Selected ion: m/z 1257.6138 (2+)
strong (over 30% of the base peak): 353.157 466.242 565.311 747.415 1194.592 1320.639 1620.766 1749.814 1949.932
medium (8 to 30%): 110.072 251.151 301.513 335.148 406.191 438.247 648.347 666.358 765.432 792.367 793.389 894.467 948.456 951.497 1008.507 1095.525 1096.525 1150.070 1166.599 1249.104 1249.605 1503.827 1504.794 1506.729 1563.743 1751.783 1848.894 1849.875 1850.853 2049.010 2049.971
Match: TNHLVTVEGGWPQFGVGSEIC(+57.02)AR (prob. 0.99)
PTMs: carbamidomethylation on C21
Elemental formula: C110H168N32O34S
Precursor error: +0.4 ppm
Share of listed intensity explained: 91%
Bonds covered: 14 of 22
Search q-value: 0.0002
Protein's organism: Gallus gallus
Residues whose order the peaks leave open: T1-N2, P12-Q13, G15-V16, G17-I20, C21-R23
Explained peaks:
- immonium H, 110.072
- int. HL, 251.151
- b3-H2O+, 335.148
- b3+, 353.157
- y3+, 406.191
- a4+, 438.247
- b4+, 466.242
- b5+, 565.311
- b6-H2O+, 648.347
- b6+, 666.358
- b7-H2O+, 747.415
- b7+, 765.432
- y7+, 792.367
- b8+, 894.467
- y9+, 948.456
- b9+, 951.497
- b10+, 1008.507
- y10+, 1095.525
- y10+ M+1, 1096.525
- y21++, 1150.070
- a11+, 1166.599
- b11+, 1194.592
- prec-NH3++, 1249.104
- prec-NH3++ M+1, 1249.605
- y12+, 1320.639
- y13+, 1506.729
- y14+, 1563.743
- y15+, 1620.766
- y16+, 1749.814
- y17+, 1848.894
- b18-NH3+, 1849.875
- y18+, 1949.932
- y19+, 2049.010

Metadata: Experimental condition: organism: Gallus gallus; fraction: high-pH fraction 7. Protein digestion was performed with trypsin. Acquisition details: instrument Q Exactive, fragmentation HCD.